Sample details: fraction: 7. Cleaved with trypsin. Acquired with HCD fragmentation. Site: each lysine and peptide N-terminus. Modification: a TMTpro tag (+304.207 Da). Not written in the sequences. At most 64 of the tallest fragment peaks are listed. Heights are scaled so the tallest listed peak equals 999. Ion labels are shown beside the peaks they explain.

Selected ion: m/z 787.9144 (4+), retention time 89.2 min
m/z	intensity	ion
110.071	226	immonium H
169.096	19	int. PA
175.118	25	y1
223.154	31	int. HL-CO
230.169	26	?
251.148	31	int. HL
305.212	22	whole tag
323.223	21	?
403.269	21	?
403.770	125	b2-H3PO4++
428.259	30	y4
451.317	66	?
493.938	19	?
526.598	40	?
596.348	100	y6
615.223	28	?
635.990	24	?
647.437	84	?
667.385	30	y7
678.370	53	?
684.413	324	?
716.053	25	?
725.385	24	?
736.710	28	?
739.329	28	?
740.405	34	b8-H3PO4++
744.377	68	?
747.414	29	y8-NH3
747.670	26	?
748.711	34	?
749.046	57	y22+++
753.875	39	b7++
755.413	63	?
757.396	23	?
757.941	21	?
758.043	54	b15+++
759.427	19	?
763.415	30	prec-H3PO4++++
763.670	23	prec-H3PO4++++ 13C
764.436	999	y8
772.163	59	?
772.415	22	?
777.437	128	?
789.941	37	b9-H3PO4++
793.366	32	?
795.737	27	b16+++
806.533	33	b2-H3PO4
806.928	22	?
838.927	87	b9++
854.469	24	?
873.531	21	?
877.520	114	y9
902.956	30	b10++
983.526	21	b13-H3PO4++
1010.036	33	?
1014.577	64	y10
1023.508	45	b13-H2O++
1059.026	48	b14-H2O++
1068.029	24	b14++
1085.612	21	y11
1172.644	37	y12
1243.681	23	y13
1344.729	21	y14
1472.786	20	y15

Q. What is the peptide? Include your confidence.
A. KS(ph)PTM(ox)EQAVQTASAHLPAPAPVGR
Match confidence: firm, 98%